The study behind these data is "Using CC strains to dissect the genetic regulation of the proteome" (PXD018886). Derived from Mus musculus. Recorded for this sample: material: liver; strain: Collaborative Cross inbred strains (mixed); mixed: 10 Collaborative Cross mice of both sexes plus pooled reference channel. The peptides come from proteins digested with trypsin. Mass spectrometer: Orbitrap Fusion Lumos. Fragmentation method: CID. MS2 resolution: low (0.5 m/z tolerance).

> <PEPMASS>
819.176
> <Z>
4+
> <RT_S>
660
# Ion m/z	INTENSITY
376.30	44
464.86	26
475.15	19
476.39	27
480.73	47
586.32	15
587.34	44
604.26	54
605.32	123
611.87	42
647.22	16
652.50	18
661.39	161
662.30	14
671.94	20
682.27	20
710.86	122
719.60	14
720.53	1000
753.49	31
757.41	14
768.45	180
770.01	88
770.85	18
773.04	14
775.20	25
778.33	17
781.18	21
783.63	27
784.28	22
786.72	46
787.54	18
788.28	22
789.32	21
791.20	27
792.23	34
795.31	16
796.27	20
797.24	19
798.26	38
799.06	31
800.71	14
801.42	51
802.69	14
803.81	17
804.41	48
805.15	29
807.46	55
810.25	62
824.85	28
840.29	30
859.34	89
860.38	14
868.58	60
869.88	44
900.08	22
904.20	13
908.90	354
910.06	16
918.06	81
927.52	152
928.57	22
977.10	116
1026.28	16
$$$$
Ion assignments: 720.53 is y11²⁺; 908.90 is b16-H2O²⁺; 768.45 is b13²⁺; 661.39 is b11²⁺; 927.52 is y15²⁺; 710.86 is b12²⁺; 977.10 is y16²⁺; 859.34 is b15-H2O²⁺; 770.01 is y12²⁺; 918.06 is b16²⁺; 868.58 is b15²⁺; 587.34 is y3; 376.30 is y1; 753.49 is b5; 840.29 is b6
Suggested sequence: (tmt)-AAHDESPGNNVVDISVPPTTDGQRPNK(tmt)
ID confidence: 99%
PTMs: a TMT 6/10/11-plex tag on the N-terminus and a TMT 6/10/11-plex tag on K27
Molecular formula: C133[13C]8H227N39[15N]2O48
Calculated mass: 3272.6791 Da
Explained intensity: 65%
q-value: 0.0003
Organism: Mus musculus